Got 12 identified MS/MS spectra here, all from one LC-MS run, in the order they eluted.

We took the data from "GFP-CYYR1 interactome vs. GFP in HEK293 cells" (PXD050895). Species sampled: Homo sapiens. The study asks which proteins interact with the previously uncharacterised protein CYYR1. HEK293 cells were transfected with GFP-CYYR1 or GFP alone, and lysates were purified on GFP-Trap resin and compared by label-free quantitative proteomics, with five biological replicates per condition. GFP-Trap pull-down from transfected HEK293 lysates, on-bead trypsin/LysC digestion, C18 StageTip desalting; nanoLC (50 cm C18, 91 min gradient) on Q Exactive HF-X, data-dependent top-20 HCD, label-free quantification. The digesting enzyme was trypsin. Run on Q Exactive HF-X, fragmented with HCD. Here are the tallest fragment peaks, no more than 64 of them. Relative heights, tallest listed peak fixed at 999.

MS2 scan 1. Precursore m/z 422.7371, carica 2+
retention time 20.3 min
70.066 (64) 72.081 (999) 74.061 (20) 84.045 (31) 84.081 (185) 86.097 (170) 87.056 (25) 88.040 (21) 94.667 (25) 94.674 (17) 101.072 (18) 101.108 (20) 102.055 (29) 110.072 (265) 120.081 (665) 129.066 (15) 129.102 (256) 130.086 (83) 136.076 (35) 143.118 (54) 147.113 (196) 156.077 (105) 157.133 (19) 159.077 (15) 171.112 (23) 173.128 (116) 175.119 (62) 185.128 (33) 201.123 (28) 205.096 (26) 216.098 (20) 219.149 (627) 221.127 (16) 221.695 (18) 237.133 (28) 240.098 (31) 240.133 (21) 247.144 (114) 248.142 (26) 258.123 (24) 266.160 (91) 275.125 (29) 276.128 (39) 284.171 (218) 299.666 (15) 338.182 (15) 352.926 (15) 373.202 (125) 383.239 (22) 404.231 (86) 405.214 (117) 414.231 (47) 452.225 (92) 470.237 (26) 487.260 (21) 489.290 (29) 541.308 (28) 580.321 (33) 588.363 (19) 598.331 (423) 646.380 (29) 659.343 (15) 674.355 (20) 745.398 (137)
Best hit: VFGGTVHK (0.99)
Order not fixed by the main ion series: G4-T5
Peak identities:
y1 147.113
y2 284.171
y3 383.239
y5 541.308
y6 598.331
y6^2+ 299.666
y7 745.398
y7^2+ 373.202
b2 247.144
y1-H2O 129.102
y1-NH3 130.086
y2-H2O 266.160
y6-H2O 580.321
a2 219.149
internal GT 159.077
internal TV-CO 173.128
internal TV 201.123
internal FG 205.096
internal GGT 216.098
internal VH 237.133
internal TVH 338.182
imm V 72.081
imm T 74.061
imm K-NH3 84.081
imm K 101.108
imm H 110.072
imm F 120.081

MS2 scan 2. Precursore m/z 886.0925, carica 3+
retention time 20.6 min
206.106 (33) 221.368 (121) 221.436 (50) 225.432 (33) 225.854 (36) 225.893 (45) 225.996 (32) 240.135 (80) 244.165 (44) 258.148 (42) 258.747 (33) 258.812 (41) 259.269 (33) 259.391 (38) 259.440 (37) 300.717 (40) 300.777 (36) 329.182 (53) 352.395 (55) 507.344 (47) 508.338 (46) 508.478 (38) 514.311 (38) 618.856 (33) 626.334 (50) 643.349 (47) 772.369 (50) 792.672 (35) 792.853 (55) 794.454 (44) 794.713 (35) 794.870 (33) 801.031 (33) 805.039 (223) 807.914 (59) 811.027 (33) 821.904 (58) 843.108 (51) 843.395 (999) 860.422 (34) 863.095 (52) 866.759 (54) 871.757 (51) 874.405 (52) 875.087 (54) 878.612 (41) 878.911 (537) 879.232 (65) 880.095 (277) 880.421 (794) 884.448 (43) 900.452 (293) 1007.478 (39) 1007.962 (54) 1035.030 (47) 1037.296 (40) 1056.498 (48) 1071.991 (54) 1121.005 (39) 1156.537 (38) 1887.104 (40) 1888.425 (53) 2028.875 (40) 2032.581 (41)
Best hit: ASVAAQQQEEARRSEDQEEGGRPK (0.90)
Order not fixed by the main ion series: A1-V3, A5-E10, R12-D16, Q17-E18, G20-R22, P23-K24
Peak identities:
y2 244.165
y5 514.311
y6 643.349
y8 900.452
y13^2+ 772.369
y14^2+ 807.914
b3 258.148
b4 329.182
b16^2+ 878.911
b18^2+ 1007.478
b19^2+ 1071.991
y6-NH3 626.334
y18-NH3^2+ 1056.498
b3-H2O 240.135
p-H2O^3+ 880.095
p-NH3^3+ 880.421

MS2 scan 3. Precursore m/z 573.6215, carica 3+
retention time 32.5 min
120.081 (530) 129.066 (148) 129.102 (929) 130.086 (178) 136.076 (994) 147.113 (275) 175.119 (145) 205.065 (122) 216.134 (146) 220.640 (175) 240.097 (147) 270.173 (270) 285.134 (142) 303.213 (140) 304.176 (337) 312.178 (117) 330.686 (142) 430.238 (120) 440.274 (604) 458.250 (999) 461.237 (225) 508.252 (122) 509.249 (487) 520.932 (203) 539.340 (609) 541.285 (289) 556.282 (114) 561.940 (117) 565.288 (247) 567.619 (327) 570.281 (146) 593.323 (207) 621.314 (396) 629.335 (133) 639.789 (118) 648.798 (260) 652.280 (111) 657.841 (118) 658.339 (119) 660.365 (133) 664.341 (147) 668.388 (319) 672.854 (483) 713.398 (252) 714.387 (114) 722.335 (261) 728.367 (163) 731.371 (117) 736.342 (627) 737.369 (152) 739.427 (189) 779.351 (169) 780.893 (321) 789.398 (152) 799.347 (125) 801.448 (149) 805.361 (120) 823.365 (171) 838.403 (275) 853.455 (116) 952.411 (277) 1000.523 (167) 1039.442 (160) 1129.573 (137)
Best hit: EQFHQFLEAKGQEK (0.90)
Order not fixed by the main ion series: E1-Q2, H4-L7, A9-K10, G11-E13
Peak identities:
y1 147.113
y4 461.237
y6 660.365
y6^2+ 330.686
y7 789.398
y11^2+ 657.841
y12^2+ 731.371
y1-H2O 129.102
y1-NH3 130.086
b2-H2O 240.097
b5-H2O 652.280
b6-H2O 799.347
p-H2O^3+ 567.619
imm F 120.081
y11^2+ 13C 658.339

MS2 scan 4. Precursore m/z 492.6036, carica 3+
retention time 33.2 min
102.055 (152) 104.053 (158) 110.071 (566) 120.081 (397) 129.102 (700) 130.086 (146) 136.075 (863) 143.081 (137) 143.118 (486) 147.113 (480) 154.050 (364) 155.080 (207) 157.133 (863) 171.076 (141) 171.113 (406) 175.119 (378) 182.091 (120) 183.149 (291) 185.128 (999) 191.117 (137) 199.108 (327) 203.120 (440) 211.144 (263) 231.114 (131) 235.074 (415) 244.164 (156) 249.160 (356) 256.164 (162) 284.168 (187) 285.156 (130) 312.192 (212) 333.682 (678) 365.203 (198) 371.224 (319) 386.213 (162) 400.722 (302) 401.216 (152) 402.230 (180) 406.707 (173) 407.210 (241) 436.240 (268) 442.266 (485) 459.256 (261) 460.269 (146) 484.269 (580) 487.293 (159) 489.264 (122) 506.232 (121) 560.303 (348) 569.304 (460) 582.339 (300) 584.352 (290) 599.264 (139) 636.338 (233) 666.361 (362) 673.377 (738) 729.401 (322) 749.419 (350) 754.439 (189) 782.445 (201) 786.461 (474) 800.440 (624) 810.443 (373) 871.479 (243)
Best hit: LRVQSPEPPAPER (0.99)
Order not fixed by the main ion series: L1-Q4, P6-E7, P9-A10, P11-E12
Peak identities:
y1 175.119
y3 401.216
y5 569.304
y5^2+ 285.156
y6 666.361
y6^2+ 333.682
b4^2+ 249.160
b5 584.352
b7 810.443
b5-NH3^2+ 284.168
imm E 102.055
Likely interfering peptide: LAAFGQLHK, 2+, precursor 492.78. Ions: y1 147.113, b2 185.128, b3 256.164, y5 582.339, y6 729.401, y7 800.440, y8 871.479

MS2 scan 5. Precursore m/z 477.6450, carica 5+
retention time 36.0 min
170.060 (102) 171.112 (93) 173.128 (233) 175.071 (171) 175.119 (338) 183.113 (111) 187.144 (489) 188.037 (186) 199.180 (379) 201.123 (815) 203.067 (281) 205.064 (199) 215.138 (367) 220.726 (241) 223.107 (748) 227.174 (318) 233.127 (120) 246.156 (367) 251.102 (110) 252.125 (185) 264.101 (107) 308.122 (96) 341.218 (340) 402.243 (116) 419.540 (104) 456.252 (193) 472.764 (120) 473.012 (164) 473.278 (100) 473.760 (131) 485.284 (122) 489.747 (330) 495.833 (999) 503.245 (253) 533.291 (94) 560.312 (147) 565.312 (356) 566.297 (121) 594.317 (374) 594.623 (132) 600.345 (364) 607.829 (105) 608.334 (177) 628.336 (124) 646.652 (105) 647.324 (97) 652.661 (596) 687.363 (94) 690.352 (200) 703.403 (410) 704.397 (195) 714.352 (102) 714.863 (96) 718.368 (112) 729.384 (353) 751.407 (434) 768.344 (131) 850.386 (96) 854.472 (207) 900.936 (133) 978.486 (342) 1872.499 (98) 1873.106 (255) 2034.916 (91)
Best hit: LSDIGVEDKSSFKPYSKPGSDK (0.90)
Order not fixed by the main ion series: L1-S2, G5-K9, S10-K13, P14-Y15, S16-K17, P18-K22
Peak identities:
y5 503.245
y5^2+ 252.125
y7 718.368
y9 978.486
y9^2+ 489.747
y13^2+ 714.352
y18^3+ 652.661
y19^3+ 690.352
b2 201.123
b2-H2O 183.113
a2 173.128

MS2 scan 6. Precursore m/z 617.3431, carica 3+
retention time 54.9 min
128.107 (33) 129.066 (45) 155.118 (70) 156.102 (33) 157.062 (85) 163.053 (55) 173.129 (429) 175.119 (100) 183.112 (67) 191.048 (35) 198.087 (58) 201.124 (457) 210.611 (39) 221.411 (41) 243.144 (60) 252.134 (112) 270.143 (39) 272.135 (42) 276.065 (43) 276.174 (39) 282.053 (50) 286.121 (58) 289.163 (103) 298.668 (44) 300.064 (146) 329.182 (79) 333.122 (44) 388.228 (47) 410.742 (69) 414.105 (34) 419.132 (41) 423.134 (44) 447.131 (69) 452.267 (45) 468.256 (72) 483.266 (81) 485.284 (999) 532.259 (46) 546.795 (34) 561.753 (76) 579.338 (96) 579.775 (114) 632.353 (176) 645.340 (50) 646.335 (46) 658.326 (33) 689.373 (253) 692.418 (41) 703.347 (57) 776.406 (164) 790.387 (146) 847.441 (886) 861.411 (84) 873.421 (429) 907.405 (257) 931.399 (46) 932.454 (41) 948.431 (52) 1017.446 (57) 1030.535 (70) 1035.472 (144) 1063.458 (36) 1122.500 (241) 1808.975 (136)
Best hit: ARTLHLQTGNLLNWGR (0.90)
Order not fixed by the main ion series: A1-H5, T8-N10, N13-G15
Peak identities:
y1 175.119
y4 532.259
y5 645.340
y9 1030.535
b5 579.338
b6 692.418
b7^2+ 410.742
b10^2+ 546.795

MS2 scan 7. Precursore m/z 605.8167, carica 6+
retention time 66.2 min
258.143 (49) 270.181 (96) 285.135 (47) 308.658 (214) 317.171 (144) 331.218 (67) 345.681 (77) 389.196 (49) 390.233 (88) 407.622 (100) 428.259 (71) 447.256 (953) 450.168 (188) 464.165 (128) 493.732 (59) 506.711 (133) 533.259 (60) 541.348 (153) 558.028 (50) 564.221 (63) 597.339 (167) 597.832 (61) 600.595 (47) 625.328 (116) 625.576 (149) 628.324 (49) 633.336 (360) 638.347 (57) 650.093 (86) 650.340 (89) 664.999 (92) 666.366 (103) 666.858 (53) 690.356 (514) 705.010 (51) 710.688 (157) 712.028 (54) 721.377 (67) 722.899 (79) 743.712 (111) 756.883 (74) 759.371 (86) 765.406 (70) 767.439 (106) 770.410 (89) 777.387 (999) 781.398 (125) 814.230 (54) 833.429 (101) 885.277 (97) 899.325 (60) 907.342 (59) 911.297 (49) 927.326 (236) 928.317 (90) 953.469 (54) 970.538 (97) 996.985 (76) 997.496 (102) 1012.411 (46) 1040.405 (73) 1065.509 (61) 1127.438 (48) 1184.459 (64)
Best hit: VALTENYELVGVIVHSGQAHAGHYYSFIKDRR (0.90)
Order not fixed by the main ion series: V1-N6, Y7-V10, G11-V12, G17-H20, G22-D30
Peak identities:
y2 331.218
y11^2+ 721.377
y12^2+ 756.883
y16^2+ 953.469
y17^2+ 996.985
y17^3+ 664.999
y18^2+ 1065.509
y18^3+ 710.688
y19^3+ 743.712
y20^3+ 781.398
y22^3+ 833.429
b6 628.324

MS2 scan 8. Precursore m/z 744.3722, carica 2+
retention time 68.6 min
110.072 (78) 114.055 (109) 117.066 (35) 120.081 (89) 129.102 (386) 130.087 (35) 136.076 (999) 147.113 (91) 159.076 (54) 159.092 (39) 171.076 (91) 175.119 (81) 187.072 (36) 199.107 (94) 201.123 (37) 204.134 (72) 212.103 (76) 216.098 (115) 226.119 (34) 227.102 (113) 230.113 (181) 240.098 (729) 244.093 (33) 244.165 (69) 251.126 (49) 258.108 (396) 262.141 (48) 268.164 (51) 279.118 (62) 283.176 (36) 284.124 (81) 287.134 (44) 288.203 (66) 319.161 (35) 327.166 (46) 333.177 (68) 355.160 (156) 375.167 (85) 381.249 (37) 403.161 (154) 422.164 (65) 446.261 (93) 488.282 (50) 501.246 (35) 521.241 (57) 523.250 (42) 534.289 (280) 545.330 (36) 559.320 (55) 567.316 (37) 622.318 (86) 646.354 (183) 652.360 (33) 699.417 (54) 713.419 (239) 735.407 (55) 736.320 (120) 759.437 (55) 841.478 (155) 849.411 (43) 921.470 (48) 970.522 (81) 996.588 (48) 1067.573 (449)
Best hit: (ac)-AGSYPEGAPAVLADK (0.99)
Order not fixed by the main ion series: G7-A8, P9-A10
Peak identities:
y1 147.113
y2 262.141
y3 333.177
y4 446.261
y5 545.330
y7 713.419
y9 841.478
y10 970.522
y11 1067.573
y11^2+ 534.289
b1 114.055
b2 171.076
b3 258.108
y1-H2O 129.102
y1-NH3 130.087
b3-H2O 240.098
b4-H2O 403.161
a3 230.113
internal EG 187.072
internal PE-CO 199.107
internal GAP 226.119
internal PE 227.102
internal PAV 268.164
internal PEG 284.124
internal PEGA 355.160
internal PAVL 381.249
internal PEGAPA 523.250
internal PAVLAD 567.316
imm Y 136.076
Likely interfering peptide: TGGAYGEDLGADYNLSQVCDGK, 3+, precursor 744.99. Ions: b2 159.076, y2 204.134, b3 216.098, b4 287.134, y3 319.161, y5 521.241, y8 849.411

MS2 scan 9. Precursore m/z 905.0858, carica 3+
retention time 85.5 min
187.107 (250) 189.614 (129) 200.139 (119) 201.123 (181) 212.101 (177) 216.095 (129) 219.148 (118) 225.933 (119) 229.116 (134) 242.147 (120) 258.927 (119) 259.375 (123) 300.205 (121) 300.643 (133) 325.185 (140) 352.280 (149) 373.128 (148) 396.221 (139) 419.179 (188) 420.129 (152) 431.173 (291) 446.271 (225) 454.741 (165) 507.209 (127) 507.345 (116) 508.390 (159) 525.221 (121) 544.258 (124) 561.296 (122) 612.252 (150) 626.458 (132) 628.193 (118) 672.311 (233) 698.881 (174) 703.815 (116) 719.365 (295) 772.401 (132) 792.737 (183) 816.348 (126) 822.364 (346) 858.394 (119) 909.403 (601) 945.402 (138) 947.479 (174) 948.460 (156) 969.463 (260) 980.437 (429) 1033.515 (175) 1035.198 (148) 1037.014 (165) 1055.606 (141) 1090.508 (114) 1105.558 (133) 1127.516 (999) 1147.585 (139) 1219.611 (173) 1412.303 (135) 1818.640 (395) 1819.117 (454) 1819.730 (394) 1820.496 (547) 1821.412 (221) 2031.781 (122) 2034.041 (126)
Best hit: SVEDLQWSPTENTVFASCSADASIR (0.99)
Order not fixed by the main ion series: S1-V2, E3-D4, S8-V14, S19-A20, A22-R25
Peak identities:
y4 446.271
y5 561.296
y7 719.365
y8 822.364
y9 909.403
y10 980.437
y11 1127.516
b2 187.107
b4 431.173
b5 544.258
b6 672.311
b7 858.394

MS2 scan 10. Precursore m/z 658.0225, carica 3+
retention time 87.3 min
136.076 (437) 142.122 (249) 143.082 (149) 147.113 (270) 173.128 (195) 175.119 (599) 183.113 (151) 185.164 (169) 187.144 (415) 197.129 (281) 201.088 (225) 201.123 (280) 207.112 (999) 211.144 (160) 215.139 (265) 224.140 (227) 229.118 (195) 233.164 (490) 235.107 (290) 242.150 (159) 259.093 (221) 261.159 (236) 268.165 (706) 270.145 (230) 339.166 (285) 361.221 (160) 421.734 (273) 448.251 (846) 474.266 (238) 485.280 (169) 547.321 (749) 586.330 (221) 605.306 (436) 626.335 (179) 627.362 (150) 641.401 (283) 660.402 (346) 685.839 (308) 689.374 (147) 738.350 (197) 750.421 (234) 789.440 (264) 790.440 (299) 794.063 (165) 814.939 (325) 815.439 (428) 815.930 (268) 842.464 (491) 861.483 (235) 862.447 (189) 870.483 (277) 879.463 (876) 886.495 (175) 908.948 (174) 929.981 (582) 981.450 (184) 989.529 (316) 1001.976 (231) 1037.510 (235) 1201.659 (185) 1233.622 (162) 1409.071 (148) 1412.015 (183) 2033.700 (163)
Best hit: LTEECDLLIEIIQQRR (0.90)
Order not fixed by the main ion series: C5-D6, L7-R15
Peak identities:
y1 175.119
y10^2+ 641.401
y12^2+ 750.421
y13^2+ 814.939
y14^2+ 879.463
y15^2+ 929.981
b2 215.139
b2-H2O 197.129
a2 187.144
y13^2+ 13C 815.439

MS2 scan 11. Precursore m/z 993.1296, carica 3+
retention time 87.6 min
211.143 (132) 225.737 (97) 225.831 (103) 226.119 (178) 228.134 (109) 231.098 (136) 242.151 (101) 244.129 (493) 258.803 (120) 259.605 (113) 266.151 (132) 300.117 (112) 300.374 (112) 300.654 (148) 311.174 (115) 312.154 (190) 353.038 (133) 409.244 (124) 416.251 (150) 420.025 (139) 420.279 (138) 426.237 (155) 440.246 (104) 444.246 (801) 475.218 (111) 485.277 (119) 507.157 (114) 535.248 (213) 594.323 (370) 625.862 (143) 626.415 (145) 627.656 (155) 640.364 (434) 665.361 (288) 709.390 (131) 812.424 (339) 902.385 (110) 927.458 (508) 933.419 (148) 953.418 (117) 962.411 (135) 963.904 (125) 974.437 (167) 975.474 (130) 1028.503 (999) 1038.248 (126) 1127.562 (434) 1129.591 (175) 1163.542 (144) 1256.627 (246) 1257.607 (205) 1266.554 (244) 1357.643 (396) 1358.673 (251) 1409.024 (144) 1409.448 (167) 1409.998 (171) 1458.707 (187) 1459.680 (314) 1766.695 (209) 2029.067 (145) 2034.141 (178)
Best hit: KDSLPVCPVDASGCFTTEVTDFAGQYVK (0.90)
Order not fixed by the main ion series: K1-D2, S3-L4, P5-V6, C7-F15, G24-Q25, Y26-K28
Peak identities:
y3 409.244
y5 594.323
y6 665.361
y7 812.424
y8 927.458
y9 1028.503
y10 1127.562
y11 1256.627
y12 1357.643
y13 1458.707
b2 244.129
b4 444.246
b6 640.364
b2-H2O 226.119
b4-H2O 426.237
a4 416.251
internal LP 211.143
internal TE 231.098
internal PVD 312.154

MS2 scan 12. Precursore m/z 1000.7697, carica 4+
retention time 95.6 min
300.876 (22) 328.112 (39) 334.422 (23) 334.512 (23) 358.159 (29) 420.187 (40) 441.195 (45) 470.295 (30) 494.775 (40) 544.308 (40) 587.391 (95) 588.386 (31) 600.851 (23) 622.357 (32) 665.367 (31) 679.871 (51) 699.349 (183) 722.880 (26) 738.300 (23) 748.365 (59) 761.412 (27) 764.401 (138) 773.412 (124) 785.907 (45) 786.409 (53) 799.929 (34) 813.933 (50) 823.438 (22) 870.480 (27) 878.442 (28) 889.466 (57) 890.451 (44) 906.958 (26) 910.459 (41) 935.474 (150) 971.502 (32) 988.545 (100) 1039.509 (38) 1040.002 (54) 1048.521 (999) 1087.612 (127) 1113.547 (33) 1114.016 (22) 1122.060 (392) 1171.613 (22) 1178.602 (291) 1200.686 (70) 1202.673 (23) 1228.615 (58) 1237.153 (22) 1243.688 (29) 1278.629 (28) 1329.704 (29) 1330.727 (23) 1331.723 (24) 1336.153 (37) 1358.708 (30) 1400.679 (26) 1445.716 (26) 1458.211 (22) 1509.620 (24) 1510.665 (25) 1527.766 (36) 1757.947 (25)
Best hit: KEVLSGFQVVLEDTVLFPEGGGQPDDRGTINDISVLR (0.95)
Order not fixed by the main ion series: K1-L4, S5-F7, P18-E19, G22-Q23, P24-D25, R27-D32, I33-R37
Peak identities:
y5 587.391
y11 1243.688
y11^2+ 622.357
y12 1358.708
y12^2+ 679.871
y14^2+ 785.907
y16^2+ 878.442
y17^2+ 906.958
y18^2+ 935.474
y20^2+ 1048.521
y20^3+ 699.349
y21^2+ 1122.060
y21^3+ 748.365
y22^2+ 1178.602
y24^2+ 1278.629
y25^2+ 1336.153
y26^2+ 1400.679
b4 470.295
b7 761.412
b8 889.466
b9 988.545
b9^2+ 494.775
b10 1087.612
b10^2+ 544.308
b11 1200.686
b11^2+ 600.851
b12^2+ 665.367
b13^2+ 722.880
b14^2+ 773.412
b16 1757.947
y20-H2O^2+ 1039.509
y20-NH3^2+ 1040.002
y21-NH3^2+ 1113.547
b9-NH3 971.502
b14-H2O^2+ 764.401
b15-H2O^2+ 813.933
b16-H2O^2+ 870.480
b29-NH3^2+ 1527.766
internal PDD 328.112
internal LED 358.159
internal SGFQ 420.187
y14^2+ 13C 786.409